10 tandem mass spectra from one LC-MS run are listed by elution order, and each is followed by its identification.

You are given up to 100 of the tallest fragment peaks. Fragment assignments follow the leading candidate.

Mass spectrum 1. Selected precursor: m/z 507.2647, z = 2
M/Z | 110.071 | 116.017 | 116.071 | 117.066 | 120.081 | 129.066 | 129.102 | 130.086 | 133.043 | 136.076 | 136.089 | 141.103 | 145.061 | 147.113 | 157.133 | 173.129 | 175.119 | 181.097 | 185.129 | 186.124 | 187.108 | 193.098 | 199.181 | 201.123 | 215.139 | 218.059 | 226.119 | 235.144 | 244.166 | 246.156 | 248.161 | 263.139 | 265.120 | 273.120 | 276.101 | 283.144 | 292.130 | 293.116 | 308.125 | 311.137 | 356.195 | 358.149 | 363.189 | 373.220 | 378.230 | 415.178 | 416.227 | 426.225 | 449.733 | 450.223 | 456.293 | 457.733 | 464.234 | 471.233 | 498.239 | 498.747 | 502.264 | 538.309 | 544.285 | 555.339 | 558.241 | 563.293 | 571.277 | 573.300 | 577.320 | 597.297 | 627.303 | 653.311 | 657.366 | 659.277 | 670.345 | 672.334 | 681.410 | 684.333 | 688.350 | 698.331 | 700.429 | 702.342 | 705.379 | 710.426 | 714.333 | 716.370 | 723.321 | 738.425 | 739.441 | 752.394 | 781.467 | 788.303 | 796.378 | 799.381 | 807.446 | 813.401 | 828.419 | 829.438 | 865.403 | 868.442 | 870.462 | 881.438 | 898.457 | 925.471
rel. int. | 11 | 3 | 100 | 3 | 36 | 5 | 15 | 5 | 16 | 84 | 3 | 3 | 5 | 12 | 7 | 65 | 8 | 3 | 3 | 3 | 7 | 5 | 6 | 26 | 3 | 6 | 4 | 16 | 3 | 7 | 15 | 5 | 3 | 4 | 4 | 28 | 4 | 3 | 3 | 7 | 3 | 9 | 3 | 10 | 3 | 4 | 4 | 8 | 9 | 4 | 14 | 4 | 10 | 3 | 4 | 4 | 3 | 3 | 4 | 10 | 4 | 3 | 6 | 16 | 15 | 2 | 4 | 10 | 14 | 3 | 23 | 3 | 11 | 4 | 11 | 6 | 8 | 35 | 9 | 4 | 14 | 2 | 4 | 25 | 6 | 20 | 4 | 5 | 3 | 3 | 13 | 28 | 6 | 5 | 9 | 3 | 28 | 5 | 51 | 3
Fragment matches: 116.071 y1 +P, 276.101 y2 +C[+57.0215], 714.333 y6, 813.401 y7 +V, 201.123 b2 +SL, 456.293 b4 +VR, 681.410 b6 +PQ, 738.425 b7 +G, 898.457 b8 +C[+57.0215], 449.733 b8^2+, 796.378 y7-17, 881.438 b8-17, 173.129 a2, 710.426 a7, 870.462 a8, 498.747 precursor-17^2+, 133.043 imm(C(cam))
Possible identities:
* SLVRPQGC[+57.0215]P [firm]
Probable co-eluting peptide: FYEAEPTR (2+, m/z 506.74): 175.119 y1, 311.137 b2, 373.220 y3, 502.264 y4, 573.300 y5, 702.342 y6, 865.403 y7

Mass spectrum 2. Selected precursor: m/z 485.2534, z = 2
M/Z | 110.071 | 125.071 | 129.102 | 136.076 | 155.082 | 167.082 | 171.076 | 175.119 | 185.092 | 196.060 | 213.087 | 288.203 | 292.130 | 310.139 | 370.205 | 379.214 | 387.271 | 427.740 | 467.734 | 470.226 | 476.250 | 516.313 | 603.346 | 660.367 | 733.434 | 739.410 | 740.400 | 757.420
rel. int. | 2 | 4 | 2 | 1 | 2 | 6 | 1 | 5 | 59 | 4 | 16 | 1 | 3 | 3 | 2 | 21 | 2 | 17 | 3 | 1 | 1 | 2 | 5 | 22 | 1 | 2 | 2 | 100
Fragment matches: 175.119 y1 +R, 288.203 y2 +I, 387.271 y3 +V, 516.313 y4 +E, 603.346 y5 +S, 660.367 y6 +G, 757.420 y7 +P, 379.214 y7^2+, 427.740 y8^2+ +P, 213.087 b2 +DP, 310.139 b3 +P, 739.410 y7-18, 740.400 y7-17, 370.205 y7-18^2+, 292.130 b3-18, 185.092 a2, 476.250 precursor-18^2+, 155.082 int. PG, 470.226 int. PGSEV
Possible identities:
* DPPGSEVIR [firm]

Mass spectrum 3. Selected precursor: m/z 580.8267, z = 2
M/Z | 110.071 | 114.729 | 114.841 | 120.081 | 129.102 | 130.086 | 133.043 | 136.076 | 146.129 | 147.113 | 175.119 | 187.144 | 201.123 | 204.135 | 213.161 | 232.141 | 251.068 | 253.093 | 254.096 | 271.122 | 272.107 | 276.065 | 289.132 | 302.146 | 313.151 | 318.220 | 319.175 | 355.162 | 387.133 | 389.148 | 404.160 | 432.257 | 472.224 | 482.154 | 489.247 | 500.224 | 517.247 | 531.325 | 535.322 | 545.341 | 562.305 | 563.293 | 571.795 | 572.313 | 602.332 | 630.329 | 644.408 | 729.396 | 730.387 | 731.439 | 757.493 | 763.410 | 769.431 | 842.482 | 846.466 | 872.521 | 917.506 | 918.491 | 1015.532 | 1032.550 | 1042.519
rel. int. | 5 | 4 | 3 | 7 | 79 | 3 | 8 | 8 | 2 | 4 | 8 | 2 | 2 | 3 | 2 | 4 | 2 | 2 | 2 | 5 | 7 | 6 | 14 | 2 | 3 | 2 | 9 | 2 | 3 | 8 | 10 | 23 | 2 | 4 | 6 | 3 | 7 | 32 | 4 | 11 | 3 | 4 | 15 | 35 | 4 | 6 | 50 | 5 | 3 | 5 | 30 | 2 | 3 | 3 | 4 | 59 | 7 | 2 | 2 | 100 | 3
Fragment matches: 175.119 y1 +R, 232.141 y2 +G, 319.175 y3 +S, 432.257 y4 +I, 531.325 y5 +V, 644.408 y6 +I, 757.493 y7 +I, 872.521 y8 +D, 1032.550 y9 +C[+57.0215], 289.132 b2 +KC[+57.0215], 404.160 b3 +D, 517.247 b4 +I, 630.329 b5 +I, 729.396 b6 +V, 842.482 b7 +I, 302.146 y3-17, 1015.532 y9-17, 271.122 b2-18, 272.107 b2-17, 387.133 b3-17, 489.247 a4, 602.332 a5, 572.313 precursor-17^2+, 201.123 int. IS, 213.161 int. IV, 276.065 int. C[+57.0215]D, 389.148 int. C[+57.0215]DI, 133.043 imm(C(cam))
Possible identities:
* KC[+57.0215]DIIVISGR [firm]
Probable co-eluting peptide: QDADSVITVGR (2+, m/z 580.80): 545.341 y5, 731.439 y7, 846.466 y8, 917.506 y9

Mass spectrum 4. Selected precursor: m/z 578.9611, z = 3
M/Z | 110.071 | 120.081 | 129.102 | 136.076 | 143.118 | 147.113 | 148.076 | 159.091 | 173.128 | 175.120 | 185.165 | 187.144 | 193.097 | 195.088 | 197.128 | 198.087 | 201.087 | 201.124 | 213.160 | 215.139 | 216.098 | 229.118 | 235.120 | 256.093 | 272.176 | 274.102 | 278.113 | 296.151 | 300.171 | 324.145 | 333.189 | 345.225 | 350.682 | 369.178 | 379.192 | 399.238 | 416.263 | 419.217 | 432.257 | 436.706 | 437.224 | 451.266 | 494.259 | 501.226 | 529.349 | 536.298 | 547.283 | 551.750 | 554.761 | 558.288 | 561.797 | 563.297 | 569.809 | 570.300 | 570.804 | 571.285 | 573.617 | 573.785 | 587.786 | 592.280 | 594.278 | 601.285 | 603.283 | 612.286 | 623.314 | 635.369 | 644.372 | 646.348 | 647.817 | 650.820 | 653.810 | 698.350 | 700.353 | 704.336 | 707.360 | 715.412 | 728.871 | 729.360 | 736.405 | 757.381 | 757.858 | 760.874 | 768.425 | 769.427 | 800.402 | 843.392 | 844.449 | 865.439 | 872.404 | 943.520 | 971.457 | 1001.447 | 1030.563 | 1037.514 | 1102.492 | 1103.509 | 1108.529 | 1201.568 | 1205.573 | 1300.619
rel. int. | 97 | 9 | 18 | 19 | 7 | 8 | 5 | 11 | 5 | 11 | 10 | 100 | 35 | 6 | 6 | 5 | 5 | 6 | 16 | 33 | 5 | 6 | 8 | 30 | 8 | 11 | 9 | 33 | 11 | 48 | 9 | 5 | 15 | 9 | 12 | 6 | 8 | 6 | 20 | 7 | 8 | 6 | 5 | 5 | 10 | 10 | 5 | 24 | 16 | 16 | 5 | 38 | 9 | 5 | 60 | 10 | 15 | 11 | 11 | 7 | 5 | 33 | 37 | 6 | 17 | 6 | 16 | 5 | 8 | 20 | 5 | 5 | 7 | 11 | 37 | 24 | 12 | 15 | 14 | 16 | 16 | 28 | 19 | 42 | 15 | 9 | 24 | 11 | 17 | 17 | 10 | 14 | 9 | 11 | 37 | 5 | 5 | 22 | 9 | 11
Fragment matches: 147.113 y1 +K, 494.259 y4 +M[+15.9949]SL, 843.392 y7 +SFD, 971.457 y8 +Q, 1108.529 y9 +H, 554.761 y9^2+, 1205.573 y10 +P, 603.283 y10^2+, 653.810 y11^2+ +T, 704.336 y12^2+ +T, 760.874 y13^2+ +L, 215.139 b2 +TL, 129.102 y1-18, 571.285 y10-64^2+, 594.278 y10-18^2+, 197.128 b2-18, 187.144 a2, 110.071 imm(H), 120.081 imm(F)
Possible identities:
* TLLTTPHQSFDM[+15.9949]SLK [firm]
Probable co-eluting peptide: HWLVVTEDGHMVTGR (3+, m/z 579.62): 175.120 y1, 324.145 b2, 333.189 y3, 432.257 y4, 536.298 b4, 563.297 y5, 635.369 b5, 700.353 y6, 757.381 y7, 872.404 y8, 1001.447 y9, 1037.514 b9, 1102.492 y10, 1201.568 y11

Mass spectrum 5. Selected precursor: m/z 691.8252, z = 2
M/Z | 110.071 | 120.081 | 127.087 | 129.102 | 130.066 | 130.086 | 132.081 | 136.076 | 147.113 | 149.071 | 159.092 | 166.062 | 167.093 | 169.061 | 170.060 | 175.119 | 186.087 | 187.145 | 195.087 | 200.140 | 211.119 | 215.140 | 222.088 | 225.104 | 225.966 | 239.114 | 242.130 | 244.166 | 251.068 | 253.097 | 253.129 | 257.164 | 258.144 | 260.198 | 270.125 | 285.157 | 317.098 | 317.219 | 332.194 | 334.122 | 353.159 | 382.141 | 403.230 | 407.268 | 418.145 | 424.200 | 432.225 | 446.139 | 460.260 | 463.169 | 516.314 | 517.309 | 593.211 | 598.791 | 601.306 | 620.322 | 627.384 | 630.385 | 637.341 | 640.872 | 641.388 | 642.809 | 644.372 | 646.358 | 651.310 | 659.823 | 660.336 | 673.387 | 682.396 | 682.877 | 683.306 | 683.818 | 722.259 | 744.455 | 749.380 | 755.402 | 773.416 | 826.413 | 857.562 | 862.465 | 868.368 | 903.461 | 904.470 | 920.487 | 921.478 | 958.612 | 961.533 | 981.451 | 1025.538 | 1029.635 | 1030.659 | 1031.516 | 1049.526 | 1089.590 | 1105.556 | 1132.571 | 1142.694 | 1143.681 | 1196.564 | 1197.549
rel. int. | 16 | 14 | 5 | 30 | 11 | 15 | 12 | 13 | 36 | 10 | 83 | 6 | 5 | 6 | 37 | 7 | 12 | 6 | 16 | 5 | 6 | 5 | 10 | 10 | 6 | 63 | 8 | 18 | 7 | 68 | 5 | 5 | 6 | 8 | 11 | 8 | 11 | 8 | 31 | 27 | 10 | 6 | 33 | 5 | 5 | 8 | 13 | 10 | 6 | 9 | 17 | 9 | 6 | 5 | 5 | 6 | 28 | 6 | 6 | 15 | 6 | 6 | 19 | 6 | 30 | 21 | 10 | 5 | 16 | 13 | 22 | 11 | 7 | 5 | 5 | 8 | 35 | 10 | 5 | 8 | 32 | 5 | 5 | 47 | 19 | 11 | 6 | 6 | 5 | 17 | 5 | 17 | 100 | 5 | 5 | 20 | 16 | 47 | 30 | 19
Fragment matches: 147.113 y1 +K, 332.194 y3 +GQ, 403.230 y4 +A, 516.314 y5 +L, 644.372 y6 +Q, 773.416 y7 +E, 920.487 y8 +F, 1049.526 y9 +E, 1196.564 y10 +M[+15.9949], 598.791 y10^2+, 334.122 b2 +WM[+15.9949], 463.169 b3 +E, 129.102 y1-18, 130.086 y1-17, 258.144 y2-17, 755.402 y7-18, 903.461 y8-17, 1031.516 y9-18, 1132.571 y10-64, 270.125 b2-64, 659.823 precursor-64^2+, 683.306 precursor-17^2+, 120.081 imm(F), 159.092 imm(W), 904.470 y8-17 isotope
Possible identities:
* WM[+15.9949]EFEQLAGQK [firm]

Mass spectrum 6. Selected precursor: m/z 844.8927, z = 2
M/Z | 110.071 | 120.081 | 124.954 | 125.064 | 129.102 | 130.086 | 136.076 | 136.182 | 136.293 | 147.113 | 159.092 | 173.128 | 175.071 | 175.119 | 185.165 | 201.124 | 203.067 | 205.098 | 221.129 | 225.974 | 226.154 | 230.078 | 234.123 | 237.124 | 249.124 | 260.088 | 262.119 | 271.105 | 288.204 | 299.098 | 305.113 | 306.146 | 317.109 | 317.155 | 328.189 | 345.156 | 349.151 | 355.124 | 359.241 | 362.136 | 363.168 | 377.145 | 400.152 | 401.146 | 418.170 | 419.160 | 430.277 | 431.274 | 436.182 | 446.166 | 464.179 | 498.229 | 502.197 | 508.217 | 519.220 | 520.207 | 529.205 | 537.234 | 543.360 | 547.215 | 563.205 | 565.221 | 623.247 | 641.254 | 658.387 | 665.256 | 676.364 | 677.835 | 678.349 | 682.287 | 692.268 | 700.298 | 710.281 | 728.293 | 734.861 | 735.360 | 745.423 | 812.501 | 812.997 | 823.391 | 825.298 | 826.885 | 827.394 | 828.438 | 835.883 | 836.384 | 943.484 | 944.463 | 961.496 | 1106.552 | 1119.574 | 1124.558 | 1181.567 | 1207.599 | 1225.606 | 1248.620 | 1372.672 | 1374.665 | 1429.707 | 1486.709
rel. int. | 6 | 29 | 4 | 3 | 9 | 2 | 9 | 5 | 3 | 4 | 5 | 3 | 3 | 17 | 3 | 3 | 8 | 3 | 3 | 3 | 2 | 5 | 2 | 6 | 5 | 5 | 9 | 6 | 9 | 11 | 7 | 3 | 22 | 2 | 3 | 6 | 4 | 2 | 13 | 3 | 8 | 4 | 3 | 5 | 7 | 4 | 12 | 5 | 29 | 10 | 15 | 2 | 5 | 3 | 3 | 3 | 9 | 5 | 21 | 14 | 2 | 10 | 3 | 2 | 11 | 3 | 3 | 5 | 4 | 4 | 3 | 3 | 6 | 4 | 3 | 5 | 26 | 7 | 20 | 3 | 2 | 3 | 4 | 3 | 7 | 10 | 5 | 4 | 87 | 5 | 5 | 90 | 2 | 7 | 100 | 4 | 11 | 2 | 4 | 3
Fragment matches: 175.119 y1 +R, 288.204 y2 +L, 359.241 y3 +A, 430.277 y4 +A, 543.360 y5 +L, 658.387 y6 +D, 745.423 y7 +S, 961.496 y9 +DT, 1124.558 y10 +Y, 1225.606 y11 +T, 1372.672 y12 +F, 1429.707 y13 +G, 1486.709 y14 +G, 203.067 b2 +SD, 260.088 b3 +G, 317.109 b4 +G, 464.179 b5 +F, 565.221 b6 +T, 728.293 b7 +Y, 943.484 y9-18, 944.463 y9-17, 1106.552 y10-18, 1207.599 y11-18, 677.835 y12-18^2+, 734.861 y14-18^2+, 299.098 b4-18, 446.166 b5-18, 547.215 b6-18, 710.281 b7-18, 825.298 b8-18, 175.071 a2, 436.182 a5, 537.234 a6, 700.298 a7, 835.883 precursor-18^2+, 836.384 precursor-17^2+, 205.098 int. GF, 221.129 int. FT-28, 230.078 int. DGG, 249.124 int. FT, 262.119 int. GGF, 306.146 int. GFT, 363.168 int. GGFT, 377.145 int. DGGF, 120.081 imm(F), 136.076 imm(Y), 735.360 y14-18^2+ isotope
Possible identities:
* SDGGFTYDTSDLAALR [firm]

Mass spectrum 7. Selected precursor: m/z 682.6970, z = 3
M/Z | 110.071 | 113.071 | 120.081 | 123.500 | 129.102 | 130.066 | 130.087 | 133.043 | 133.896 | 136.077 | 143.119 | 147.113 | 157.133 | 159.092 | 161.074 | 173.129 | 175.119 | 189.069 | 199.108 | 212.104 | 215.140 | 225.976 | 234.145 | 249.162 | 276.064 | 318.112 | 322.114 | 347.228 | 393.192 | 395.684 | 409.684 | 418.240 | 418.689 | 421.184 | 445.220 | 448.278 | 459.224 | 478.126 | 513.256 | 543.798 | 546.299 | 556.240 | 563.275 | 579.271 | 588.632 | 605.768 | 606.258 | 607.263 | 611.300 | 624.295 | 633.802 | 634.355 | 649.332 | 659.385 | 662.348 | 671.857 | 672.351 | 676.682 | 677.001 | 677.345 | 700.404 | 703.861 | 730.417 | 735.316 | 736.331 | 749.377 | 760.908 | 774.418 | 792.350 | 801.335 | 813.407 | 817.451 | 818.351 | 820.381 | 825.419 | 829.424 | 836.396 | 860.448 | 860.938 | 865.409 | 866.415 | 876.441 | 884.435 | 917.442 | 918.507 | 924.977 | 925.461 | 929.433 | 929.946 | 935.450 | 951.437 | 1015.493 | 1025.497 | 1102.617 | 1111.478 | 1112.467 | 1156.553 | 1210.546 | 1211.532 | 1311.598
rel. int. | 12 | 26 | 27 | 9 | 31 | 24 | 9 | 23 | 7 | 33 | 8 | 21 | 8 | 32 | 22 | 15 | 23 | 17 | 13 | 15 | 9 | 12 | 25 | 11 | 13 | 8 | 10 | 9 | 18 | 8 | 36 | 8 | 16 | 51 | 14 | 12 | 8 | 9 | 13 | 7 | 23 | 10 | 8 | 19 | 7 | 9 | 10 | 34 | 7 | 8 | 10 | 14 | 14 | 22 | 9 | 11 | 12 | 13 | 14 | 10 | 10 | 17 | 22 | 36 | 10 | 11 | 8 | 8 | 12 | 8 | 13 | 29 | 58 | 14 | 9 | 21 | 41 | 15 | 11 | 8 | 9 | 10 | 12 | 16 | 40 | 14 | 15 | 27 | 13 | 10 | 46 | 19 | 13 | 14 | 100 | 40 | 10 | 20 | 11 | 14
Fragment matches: 175.119 y1 +R, 418.240 y4 +TAA, 546.299 y5 +Q, 659.385 y6 +L, 730.417 y7 +A, 817.451 y8 +S, 918.507 y9 +T, 1102.617 y11 +AI, 813.407 b7, 1015.493 b9 +MA, 676.682 precursor-18^3+
Possible identities:
* INKEDNVMAITSALQTAAR [good]

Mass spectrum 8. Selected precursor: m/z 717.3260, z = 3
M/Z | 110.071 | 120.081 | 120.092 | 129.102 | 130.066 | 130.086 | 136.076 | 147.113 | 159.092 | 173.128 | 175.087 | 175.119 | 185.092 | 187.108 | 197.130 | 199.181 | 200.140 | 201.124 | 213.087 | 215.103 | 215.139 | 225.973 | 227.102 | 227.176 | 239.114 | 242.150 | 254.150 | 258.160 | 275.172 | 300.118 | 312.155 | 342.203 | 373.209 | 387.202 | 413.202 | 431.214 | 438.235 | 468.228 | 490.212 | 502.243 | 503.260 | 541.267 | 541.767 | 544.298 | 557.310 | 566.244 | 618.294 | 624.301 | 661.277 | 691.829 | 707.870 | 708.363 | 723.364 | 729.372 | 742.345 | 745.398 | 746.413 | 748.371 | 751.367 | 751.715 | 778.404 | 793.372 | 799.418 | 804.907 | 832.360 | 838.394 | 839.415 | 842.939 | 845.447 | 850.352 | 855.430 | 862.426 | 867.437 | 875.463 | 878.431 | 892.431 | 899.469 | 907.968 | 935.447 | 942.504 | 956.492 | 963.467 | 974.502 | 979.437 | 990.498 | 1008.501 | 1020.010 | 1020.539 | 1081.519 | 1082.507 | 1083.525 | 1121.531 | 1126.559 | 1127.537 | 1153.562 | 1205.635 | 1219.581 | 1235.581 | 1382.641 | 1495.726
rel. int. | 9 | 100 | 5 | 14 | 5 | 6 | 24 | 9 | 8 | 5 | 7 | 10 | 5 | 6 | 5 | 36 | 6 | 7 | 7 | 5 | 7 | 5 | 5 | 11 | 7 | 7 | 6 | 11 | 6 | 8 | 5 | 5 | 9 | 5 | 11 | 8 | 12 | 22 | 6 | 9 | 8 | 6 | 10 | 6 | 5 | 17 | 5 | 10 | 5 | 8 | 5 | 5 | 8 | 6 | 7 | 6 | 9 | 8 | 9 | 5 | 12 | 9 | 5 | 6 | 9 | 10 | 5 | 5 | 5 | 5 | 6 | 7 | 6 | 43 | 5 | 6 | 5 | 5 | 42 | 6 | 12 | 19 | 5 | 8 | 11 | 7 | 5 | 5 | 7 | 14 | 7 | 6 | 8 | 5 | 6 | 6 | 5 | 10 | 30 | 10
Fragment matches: 147.113 y1 +K, 275.172 y2 +Q, 624.301 y5 +SFD, 723.364 y6 +V, 838.394 y7 +D, 935.447 y8 +P, 468.228 y8^2+, 1082.507 y9 +F, 541.767 y9^2+, 1153.562 y10 +A, 850.352 b8, 129.102 y1-18, 130.086 y1-17, 832.360 b8-18, 312.155 int. PDV, 120.081 imm(F)
Possible identities:
* FSENEAATFAFPDVSFDQK [firm]
Probable co-eluting peptide: LLDTTLIFNMDPYGGKPEK (3+, m/z 718.04): 227.176 b2, 342.203 b3, 373.209 y3, 544.298 b5, 875.463 y8, 1121.531 y10, 1235.581 y11, 1382.641 y12, 1495.726 y13

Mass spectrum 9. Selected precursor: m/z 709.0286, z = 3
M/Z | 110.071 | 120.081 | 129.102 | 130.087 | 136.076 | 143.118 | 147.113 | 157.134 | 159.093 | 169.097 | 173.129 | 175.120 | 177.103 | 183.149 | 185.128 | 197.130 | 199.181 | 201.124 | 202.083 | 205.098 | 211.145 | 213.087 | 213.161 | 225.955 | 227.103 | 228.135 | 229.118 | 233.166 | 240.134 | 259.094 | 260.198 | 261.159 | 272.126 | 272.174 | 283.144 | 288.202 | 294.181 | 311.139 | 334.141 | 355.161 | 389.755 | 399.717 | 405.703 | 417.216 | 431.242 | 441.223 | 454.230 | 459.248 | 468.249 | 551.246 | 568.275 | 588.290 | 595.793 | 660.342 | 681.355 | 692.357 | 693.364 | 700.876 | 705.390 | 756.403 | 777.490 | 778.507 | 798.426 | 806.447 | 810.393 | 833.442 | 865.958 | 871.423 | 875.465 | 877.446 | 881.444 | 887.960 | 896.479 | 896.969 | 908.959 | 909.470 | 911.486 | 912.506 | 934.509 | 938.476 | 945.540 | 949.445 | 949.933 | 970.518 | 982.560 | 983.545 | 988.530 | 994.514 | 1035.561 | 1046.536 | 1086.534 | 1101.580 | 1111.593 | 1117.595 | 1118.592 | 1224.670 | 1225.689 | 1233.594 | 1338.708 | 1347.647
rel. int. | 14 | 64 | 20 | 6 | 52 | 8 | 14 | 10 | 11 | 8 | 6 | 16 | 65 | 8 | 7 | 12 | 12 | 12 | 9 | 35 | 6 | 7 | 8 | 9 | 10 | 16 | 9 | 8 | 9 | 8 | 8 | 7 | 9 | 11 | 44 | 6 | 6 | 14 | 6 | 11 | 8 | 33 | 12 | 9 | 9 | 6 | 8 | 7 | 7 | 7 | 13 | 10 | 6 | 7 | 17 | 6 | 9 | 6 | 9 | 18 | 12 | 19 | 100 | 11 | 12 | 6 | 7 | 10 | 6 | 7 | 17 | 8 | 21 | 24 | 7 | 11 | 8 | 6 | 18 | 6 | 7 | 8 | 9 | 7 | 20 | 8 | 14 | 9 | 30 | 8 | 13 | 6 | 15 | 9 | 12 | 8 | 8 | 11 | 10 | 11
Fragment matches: 175.120 y1 +R, 459.248 y3 +FH, 588.290 y4 +E, 798.426 y6 +PL, 399.717 y6^2+, 982.560 y8 +AI, 1111.593 y9 +E, 1224.670 y10 +I, 1338.708 y11 +N, 896.479 y16^2+, 205.098 b2 +GF, 334.141 b3 +E, 887.960 y16-17^2+, 177.103 a2, 228.135 int. GAV, 355.161 int. PEGA, 454.230 int. PEGAV, 568.275 int. PEGAVN, 110.071 imm(H), 120.081 imm(F)
Possible identities:
* GFEPEGAVNIEAIPLEFHR [firm]

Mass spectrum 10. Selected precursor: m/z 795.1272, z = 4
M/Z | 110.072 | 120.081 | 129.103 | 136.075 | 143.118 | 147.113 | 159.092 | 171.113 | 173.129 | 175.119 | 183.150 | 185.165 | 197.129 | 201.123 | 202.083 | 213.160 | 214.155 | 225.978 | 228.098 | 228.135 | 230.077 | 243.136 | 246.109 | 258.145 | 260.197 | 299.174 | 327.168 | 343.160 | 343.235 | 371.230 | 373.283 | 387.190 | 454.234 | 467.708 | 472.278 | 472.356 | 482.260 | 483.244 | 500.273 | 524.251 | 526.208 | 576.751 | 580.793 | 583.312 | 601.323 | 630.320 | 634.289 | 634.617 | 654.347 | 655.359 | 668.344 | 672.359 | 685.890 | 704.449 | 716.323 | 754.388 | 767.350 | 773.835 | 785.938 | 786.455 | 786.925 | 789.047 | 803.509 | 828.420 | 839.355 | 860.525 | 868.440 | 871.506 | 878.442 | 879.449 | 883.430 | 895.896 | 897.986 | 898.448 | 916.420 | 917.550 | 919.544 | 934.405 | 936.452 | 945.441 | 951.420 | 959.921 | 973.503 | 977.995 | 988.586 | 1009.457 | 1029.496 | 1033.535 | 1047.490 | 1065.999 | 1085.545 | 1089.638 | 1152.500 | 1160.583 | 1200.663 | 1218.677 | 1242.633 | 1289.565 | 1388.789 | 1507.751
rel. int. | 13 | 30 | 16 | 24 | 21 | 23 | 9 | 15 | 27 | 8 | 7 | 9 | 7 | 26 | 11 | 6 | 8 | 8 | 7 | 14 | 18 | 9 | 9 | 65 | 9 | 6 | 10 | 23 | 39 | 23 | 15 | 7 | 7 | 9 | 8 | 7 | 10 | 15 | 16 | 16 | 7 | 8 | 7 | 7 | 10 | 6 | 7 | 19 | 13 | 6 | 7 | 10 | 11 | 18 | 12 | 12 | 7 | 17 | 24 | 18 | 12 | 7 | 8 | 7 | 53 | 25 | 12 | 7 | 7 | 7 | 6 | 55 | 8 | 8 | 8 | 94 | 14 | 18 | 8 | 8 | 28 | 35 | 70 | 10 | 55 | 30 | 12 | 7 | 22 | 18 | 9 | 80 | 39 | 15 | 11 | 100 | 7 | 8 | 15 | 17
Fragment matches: 175.119 y1 +R, 483.244 y4 +GHN, 1152.500 y10, 576.751 y10^2+, 1289.565 y11 +H, 716.323 y13^2+ +AA, 773.835 y14^2+ +D, 839.355 y15^2+ +M, 895.896 y16^2+ +I, 959.921 y17^2+ +Q, 1009.457 y18^2+ +V, 1065.999 y19^2+ +L, 246.109 b3 +SGT, 934.405 b8, 1047.490 b9 +I, 1160.583 b10 +L, 951.420 y17-17^2+, 228.098 b3-18, 327.168 b4-18, 1029.496 b9-18, 1242.633 b11-17, 258.145 int. GTV, 110.072 imm(H), 159.092 imm(W)
Possible identities:
* SGTVWM[+15.9949]QQILVQIMDAAHPEQAEDGHNR [good]

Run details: This sample is of Scophthalmus maximus origin. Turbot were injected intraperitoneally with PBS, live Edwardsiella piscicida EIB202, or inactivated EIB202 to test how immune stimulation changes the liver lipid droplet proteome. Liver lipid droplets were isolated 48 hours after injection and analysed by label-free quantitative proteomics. Experimental condition: material: liver lipid droplets; time: 48 hours post-injection; treatment: PBS injection (control). enzyme=trypsin. These are HCD spectra acquired on Q Exactive HF.